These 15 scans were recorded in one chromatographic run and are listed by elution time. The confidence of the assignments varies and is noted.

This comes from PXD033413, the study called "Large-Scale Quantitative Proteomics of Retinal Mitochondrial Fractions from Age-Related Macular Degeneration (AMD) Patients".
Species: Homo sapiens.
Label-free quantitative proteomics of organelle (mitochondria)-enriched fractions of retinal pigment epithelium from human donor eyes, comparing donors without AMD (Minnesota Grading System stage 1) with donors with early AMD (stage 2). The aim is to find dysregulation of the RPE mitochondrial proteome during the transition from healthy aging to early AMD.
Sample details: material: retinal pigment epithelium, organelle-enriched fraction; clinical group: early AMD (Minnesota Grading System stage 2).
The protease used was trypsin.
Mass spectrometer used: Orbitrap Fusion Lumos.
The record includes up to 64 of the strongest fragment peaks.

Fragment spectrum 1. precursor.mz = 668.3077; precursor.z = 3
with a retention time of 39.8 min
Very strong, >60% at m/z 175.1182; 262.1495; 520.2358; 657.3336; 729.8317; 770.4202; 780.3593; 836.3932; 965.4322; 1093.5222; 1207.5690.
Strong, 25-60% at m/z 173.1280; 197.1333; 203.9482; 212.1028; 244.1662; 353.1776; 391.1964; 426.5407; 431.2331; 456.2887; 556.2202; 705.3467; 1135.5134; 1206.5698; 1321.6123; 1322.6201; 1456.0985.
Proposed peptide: GTADVTHDLQEMK(cam)EESR
Certainty: fairly confident
Mods: carbamidomethylation on K13
Intensity explained: 58%
Peak labels:
175.1182	y1
262.1495	y2
391.1964	y3
520.2358	y4
705.3467	y5
353.1776	y5(2+)
836.3932	y6
965.4322	y7
1206.5698	y9
1321.6123	y10
729.8317	y11(2+)
780.3593	y12(2+)
212.1028	b3-H2O
1207.5690	y9 iso1
1322.6201	y10 iso1

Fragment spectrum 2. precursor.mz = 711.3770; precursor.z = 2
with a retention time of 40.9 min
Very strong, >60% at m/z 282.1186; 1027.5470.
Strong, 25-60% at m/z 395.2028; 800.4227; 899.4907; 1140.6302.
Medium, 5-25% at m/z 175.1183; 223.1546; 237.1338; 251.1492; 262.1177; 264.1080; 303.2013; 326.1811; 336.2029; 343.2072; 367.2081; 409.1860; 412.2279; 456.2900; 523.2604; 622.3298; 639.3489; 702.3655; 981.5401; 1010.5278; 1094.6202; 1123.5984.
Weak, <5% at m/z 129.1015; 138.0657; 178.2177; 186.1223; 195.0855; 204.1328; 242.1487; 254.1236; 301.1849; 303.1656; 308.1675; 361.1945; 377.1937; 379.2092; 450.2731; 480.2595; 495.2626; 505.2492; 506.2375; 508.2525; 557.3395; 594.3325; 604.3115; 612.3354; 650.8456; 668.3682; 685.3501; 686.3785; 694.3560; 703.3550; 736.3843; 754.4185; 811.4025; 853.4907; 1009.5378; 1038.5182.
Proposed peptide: SGHLQVNT(fo)TLPAR
Certainty: fairly confident
Mods: formylation on T8
Intensity explained: 80%
Peak labels:
175.1183	y1
343.2072	y3
456.2900	y4
557.3395	y5
686.3785	y6
800.4227	y7
899.4907	y8
1027.5470	y9
1140.6302	y10
639.3489	y11(2+)
282.1186	b3
395.2028	b4
523.2604	b5
622.3298	b6
326.1811	y3-NH3
668.3682	y6-H2O
1009.5378	y9-H2O
1010.5278	y9-NH3
1123.5984	y10-NH3
264.1080	b3-H2O
377.1937	b4-H2O
505.2492	b5-H2O
506.2375	b5-NH3
604.3115	b6-H2O
254.1236	a3
367.2081	a4
495.2626	a5
594.3325	a6
702.3655	prec-H2O(2+)
195.0855	internal-GH
223.1546	internal-HL-CO
242.1487	internal-LQ
251.1492	internal-HL
379.2092	internal-HLQ

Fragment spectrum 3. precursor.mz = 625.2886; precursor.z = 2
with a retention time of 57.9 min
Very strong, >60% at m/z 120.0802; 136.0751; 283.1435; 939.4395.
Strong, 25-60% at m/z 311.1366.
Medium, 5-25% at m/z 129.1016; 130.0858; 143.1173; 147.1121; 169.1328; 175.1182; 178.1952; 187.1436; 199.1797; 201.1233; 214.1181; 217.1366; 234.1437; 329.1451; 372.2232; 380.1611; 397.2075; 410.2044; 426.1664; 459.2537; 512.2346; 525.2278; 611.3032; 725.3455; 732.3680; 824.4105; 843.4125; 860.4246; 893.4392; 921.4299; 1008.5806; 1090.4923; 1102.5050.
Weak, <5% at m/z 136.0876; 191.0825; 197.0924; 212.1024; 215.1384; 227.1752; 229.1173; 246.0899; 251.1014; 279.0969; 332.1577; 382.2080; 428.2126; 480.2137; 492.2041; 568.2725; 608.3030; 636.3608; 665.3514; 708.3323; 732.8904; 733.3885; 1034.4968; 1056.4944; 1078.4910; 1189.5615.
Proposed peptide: FYS(fo)VNVDYSK
Certainty: fairly confident
Mods: formylation on S3
Intensity explained: 72%
Peak labels:
147.1121	y1
234.1437	y2
397.2075	y3
512.2346	y4
611.3032	y5
725.3455	y6
824.4105	y7
939.4395	y8
1102.5050	y9
311.1366	b2
426.1664	b3
525.2278	b4
129.1016	y1-H2O
130.0858	y1-NH3
921.4299	y8-H2O
283.1435	a2
214.1181	internal-VN
251.1014	internal-YS
279.0969	internal-YS(fo)
329.1451	internal-S(fo)VN
428.2126	internal-S(fo)VNV
492.2041	internal-YS(fo)VN
120.0802	imm F
136.0751	imm Y

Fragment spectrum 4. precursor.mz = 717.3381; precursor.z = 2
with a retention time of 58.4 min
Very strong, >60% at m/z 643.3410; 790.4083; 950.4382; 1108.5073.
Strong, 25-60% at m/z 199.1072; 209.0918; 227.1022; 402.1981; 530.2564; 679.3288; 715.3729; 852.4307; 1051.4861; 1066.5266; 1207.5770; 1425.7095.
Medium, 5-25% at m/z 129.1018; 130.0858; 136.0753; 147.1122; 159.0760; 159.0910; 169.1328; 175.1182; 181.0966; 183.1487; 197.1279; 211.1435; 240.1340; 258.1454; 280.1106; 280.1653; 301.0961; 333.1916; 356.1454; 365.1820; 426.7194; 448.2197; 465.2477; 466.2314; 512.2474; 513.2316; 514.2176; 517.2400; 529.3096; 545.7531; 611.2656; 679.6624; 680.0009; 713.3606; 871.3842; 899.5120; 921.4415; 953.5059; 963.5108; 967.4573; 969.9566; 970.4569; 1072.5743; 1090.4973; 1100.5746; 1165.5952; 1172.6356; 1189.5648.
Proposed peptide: EPVGTC(cam)FLQD(-h2o)GTK
Certainty: leaning
Close rivals: EPVGTC(cam)FLQDGT(-h2o)K (doubtful)
The site of the modification is ambiguous.
Peak labels (first sequence):
147.1122	y1
402.1981	y4
530.2564	y5
643.3410	y6
790.4083	y7
950.4382	y8
1051.4861	y9
1108.5073	y10
1207.5770	y11
227.1022	b2
129.1018	y1-H2O
130.0858	y1-NH3
512.2474	y5-H2O
513.2316	y5-NH3
517.2400	y9-H2O(2+)
1090.4973	y10-H2O
545.7531	y10-H2O(2+)
1189.5648	y11-H2O
209.0918	b2-H2O
365.1820	b4-H2O
466.2314	b5-H2O
199.1072	a2
159.0760	internal-GT
169.1328	internal-PV-CO
197.1279	internal-PV
240.1340	internal-VGT-H2O
258.1454	internal-VGT

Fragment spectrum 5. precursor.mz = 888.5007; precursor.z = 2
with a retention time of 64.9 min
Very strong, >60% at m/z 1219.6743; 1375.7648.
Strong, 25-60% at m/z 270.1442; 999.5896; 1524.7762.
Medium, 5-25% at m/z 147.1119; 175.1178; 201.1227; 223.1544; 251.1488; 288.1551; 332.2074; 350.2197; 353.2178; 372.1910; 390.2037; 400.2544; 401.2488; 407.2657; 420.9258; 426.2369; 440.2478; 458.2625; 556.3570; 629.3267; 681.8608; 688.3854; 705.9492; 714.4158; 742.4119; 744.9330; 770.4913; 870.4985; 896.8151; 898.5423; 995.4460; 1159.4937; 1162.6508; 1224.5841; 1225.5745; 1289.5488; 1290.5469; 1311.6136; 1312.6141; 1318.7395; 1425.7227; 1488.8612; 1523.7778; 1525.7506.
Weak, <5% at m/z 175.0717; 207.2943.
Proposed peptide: SSLIGVGYTQTLRPGVK
Certainty: confident
Mods: none
Intensity explained: 59%
Peak labels:
147.1119	y1
400.2544	y4
556.3570	y5
770.4913	y7
898.5423	y8
999.5896	y9
1162.6508	y10
1219.6743	y11
1318.7395	y12
1375.7648	y13
688.3854	y13(2+)
1488.8612	y14
744.9330	y14(2+)
175.0717	b2
288.1551	b3
458.2625	b5
270.1442	b3-H2O
440.2478	b5-H2O
201.1227	internal-SL

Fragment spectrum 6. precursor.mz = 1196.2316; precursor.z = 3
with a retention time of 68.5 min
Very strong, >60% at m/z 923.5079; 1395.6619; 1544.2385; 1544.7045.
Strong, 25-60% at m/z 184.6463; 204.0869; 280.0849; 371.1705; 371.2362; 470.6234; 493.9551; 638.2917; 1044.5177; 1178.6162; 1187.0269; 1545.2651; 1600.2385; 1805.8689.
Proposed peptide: AGQNQPAEPDASAC(cam)TPESPQEELLSRPAPADVPR as its M+1 isotope
Certainty: tentative
Peak labels:
371.2362	y3
1395.6619	y26(2+)
1544.2385	y29(2+)
371.1705	b4

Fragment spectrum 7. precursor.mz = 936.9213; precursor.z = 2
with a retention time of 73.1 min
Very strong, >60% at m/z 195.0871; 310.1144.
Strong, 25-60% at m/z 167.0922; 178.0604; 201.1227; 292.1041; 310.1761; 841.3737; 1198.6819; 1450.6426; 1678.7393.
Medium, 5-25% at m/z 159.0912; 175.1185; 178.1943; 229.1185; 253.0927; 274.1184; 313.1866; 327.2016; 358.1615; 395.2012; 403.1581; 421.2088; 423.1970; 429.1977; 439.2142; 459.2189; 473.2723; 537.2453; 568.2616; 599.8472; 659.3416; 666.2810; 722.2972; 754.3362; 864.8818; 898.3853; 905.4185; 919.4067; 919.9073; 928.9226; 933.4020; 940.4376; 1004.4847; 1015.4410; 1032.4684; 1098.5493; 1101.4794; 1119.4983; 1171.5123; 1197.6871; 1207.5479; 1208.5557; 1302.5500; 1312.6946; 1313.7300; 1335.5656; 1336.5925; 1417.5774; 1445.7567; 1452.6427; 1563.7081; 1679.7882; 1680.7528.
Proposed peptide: GHDLNED(-h2o)GLVSWEEYK
Certainty: fairly confident
Mods: dehydration on D7
Intensity explained: 64%
Peak labels:
310.1761	y2
439.2142	y3
568.2616	y4
754.3362	y5
841.3737	y6
940.4376	y7
1207.5479	y10
1336.5925	y11
1450.6426	y12
1563.7081	y13
1678.7393	y14
195.0871	b2
310.1144	b3
423.1970	b4
537.2453	b5
666.2810	b6
933.4020	b9
1032.4684	b10
1119.4983	b11
421.2088	y3-H2O
292.1041	b3-H2O
1015.4410	b10-NH3
1101.4794	b11-H2O
1417.5774	b13-NH3
167.0922	a2
395.2012	a4
201.1227	internal-DL-CO
229.1185	internal-DL
253.0927	internal-HD
274.1184	internal-SW
403.1581	internal-SWE
159.0912	imm W
1208.5557	y10 iso1

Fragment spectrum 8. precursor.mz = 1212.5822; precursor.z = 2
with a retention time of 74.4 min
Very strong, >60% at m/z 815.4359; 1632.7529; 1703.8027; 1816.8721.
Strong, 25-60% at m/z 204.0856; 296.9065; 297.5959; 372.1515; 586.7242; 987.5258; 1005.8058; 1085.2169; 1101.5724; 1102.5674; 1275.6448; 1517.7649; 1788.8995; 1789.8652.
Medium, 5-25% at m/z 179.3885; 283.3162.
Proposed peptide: VLFRPSDTANSSNQDALSSNTSL
Certainty: fairly confident
Mods: none
Intensity explained: 57%
Peak labels:
815.4359	b7
987.5258	b9
1101.5724	b10
1275.6448	b12
1632.7529	b15
1703.8027	b16
1816.8721	b17
1102.5674	b10 iso1

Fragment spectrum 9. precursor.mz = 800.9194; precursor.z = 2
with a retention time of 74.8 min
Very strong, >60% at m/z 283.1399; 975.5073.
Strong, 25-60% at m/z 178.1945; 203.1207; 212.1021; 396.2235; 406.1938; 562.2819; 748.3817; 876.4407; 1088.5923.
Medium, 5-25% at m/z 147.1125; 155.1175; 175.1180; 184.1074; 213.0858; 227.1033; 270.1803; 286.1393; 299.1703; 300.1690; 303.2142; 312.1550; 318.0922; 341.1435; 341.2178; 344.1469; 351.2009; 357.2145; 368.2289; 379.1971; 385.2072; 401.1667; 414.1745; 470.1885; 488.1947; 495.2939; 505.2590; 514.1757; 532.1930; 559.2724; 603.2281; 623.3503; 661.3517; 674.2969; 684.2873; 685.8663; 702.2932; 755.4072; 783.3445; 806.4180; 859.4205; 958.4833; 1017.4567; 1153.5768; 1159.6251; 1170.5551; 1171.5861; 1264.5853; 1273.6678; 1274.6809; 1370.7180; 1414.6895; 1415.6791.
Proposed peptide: VMPNAIVQSVGVS(fo)SGK
Certainty: tentative
Close rivals: VMPNAIVQSVGVSS(fo)GK (tentative)
The site of the modification is ambiguous.
Peak labels (first sequence):
147.1125	y1
406.1938	y4
505.2590	y5
562.2819	y6
661.3517	y7
748.3817	y8
876.4407	y9
975.5073	y10
1088.5923	y11
1159.6251	y12
1273.6678	y13
1370.7180	y14
685.8663	y14(2+)
859.4205	y9-NH3
958.4833	y10-NH3
203.1207	a2
283.1399	internal-PNA
299.1703	internal-NAI
341.2178	internal-IVQ
396.2235	internal-PNAI
495.2939	internal-PNAIV
623.3503	internal-PNAIVQ
1274.6809	y13 iso1

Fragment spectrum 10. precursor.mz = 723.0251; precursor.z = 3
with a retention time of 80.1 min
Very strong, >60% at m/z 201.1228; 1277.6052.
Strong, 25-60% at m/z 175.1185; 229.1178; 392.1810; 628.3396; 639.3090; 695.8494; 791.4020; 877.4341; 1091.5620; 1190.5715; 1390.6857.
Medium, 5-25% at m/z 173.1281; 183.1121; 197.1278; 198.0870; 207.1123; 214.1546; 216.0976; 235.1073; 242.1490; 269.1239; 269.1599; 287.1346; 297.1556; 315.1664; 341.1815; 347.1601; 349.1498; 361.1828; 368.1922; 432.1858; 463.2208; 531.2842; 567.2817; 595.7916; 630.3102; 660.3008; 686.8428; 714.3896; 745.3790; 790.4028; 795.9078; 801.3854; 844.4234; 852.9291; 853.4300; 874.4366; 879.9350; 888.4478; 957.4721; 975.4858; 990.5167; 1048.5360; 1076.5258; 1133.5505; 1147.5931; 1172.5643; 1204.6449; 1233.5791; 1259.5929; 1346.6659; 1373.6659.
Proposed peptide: not identified

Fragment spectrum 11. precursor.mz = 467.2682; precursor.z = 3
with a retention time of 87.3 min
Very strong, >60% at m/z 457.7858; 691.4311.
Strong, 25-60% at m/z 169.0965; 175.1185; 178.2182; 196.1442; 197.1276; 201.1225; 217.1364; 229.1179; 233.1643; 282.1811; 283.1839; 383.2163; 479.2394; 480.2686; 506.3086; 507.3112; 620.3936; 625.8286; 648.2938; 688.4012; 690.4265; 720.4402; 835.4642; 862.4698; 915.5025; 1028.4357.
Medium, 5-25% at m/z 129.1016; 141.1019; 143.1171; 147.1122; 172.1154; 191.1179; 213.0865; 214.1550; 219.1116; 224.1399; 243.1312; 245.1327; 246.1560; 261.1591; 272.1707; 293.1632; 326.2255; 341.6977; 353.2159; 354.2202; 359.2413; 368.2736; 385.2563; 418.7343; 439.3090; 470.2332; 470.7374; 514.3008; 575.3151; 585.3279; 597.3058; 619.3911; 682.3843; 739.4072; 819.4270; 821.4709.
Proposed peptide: VELVPPT(-h2o)PAEIPR
Certainty: fairly confident
Mods: dehydration on T7
Intensity explained: 20%
Peak labels:
175.1185	y1
272.1707	y2
385.2563	y3
514.3008	y4
585.3279	y5
682.3843	y6
341.6977	y6(2+)
383.2163	y7(2+)
862.4698	y8
480.2686	y9(2+)
229.1179	b2
201.1225	a2

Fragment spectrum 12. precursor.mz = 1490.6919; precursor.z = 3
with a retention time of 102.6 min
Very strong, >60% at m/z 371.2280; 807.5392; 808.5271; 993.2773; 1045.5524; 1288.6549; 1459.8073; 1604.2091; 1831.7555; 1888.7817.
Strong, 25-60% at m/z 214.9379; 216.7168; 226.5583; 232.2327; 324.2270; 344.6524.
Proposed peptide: IKEPLLLPEDDTRDNVFYYGEEGGGEEDQDYDITQLHR as its M+1 isotope
Certainty: tentative
Peak labels:
1045.5524	y8
1831.7555	y31(2+)
371.2280	b3
807.5392	b7
324.2270	internal-PLL

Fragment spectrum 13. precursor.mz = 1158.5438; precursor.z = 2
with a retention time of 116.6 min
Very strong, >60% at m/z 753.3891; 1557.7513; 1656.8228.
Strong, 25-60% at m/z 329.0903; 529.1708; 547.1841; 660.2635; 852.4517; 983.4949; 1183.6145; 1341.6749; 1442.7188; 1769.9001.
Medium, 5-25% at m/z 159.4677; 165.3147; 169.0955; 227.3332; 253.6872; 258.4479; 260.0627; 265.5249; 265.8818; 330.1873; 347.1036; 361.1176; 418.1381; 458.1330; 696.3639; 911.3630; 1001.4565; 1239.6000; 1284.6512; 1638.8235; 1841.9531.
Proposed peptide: EGC(cam)EAIVDTGTSLMVGPVD(-h2o)EVR
Certainty: leaning
Close rivals: EGC(cam)EAIVDTGTSLMVGPVDE(-h2o)VR (doubtful)
The site of the modification is ambiguous.
Peak labels (first sequence):
696.3639	y6
753.3891	y7
852.4517	y8
983.4949	y9
1183.6145	y11
1284.6512	y12
1341.6749	y13
1442.7188	y14
1557.7513	y15
1656.8228	y16
1769.9001	y17
347.1036	b3
547.1841	b5
660.2635	b6
1638.8235	y16-H2O
329.0903	b3-H2O
458.1330	b4-H2O
529.1708	b5-H2O
361.1176	internal-C(cam)EA
418.1381	internal-GC(cam)EA

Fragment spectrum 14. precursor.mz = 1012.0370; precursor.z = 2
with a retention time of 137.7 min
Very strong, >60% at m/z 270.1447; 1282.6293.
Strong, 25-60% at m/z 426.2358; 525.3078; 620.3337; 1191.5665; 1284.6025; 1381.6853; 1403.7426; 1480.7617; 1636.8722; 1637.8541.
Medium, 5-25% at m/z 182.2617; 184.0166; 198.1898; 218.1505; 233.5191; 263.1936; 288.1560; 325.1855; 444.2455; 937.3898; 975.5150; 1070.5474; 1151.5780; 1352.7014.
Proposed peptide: SSLVGVVVPDTDVLPSFAAK plus a sodium ion in place of a proton (+21.982 Da), site not determined
Certainty: fairly confident
Peak labels:
218.1505	y2
620.3337	y6
1070.5474	y10
1282.6293	y12
1381.6853	y13
1480.7617	y14
1636.8722	y16
288.1560	b3
444.2455	b5
1403.7426	b14
270.1447	b3-H2O
426.2358	b5-H2O
525.3078	b6-H2O

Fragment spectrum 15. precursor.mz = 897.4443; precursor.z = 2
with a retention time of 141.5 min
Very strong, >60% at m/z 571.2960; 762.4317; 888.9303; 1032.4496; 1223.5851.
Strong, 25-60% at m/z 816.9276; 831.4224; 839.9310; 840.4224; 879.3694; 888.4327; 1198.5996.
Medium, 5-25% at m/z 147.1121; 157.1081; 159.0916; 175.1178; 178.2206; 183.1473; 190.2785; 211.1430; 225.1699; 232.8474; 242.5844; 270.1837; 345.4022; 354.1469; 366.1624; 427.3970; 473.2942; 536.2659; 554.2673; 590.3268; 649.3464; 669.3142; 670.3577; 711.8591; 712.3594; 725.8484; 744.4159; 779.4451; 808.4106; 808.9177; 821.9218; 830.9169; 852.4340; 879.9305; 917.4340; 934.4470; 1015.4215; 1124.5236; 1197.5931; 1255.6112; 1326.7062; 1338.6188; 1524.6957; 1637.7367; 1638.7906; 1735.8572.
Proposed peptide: not identified